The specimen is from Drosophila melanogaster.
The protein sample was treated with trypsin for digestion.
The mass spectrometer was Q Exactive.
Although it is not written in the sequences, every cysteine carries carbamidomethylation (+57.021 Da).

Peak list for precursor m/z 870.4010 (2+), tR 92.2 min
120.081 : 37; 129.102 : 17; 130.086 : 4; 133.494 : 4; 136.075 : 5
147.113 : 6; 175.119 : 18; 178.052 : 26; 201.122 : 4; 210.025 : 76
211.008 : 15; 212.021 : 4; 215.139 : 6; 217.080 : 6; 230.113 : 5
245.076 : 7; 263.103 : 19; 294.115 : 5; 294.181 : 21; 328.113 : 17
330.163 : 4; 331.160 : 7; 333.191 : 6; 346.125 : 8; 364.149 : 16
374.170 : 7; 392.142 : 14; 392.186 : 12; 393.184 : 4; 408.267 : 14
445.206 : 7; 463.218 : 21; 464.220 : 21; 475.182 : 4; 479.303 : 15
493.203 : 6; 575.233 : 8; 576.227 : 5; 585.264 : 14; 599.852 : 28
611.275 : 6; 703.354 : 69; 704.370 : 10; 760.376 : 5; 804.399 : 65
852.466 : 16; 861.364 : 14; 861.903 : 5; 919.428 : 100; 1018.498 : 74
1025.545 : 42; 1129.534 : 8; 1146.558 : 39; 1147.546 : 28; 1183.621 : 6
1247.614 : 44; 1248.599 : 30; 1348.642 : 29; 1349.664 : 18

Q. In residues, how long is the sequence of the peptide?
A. Residues: 15.

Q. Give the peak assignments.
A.
175.119 → y1 +R
333.191 → y3 +SA
703.354 → y6 +PLC
804.399 → y7 +T
919.428 → y8 +D
1018.498 → y9 +V
1146.558 → y10 +Q
1247.614 → y11 +T
1348.642 → y12 +T
263.103 → b2 +FN(deam)
392.142 → b3 +E
493.203 → b4 +T
1129.534 → y10-NH3
475.182 → b4-H2O
576.227 → b5-H2O
364.149 → a3
861.903 → precursor-NH3(2+)
217.080 → internal-DT
230.113 → internal-TQ
245.076 → internal-N(deam)E
328.113 → internal-N(deam)ET-H2O
331.160 → internal-TTQ
346.125 → internal-N(deam)ET
120.081 → F immonium

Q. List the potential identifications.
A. FN(deam)ETTQVDTPLCSAR
Match confidence: 98%
Other possibilities: none close

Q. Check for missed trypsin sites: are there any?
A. None were missed.

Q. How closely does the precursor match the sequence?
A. From the calculated m/z, 870.3989, an error of +2.4 ppm follows.

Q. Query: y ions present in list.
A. y1, y3, y6, y7, y8, y9, y10, y11 and y12.

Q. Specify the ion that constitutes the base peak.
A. The annotation at m/z 919.428 is y8, which stands for the last 8 residues (DTPLCSAR), charge 1+.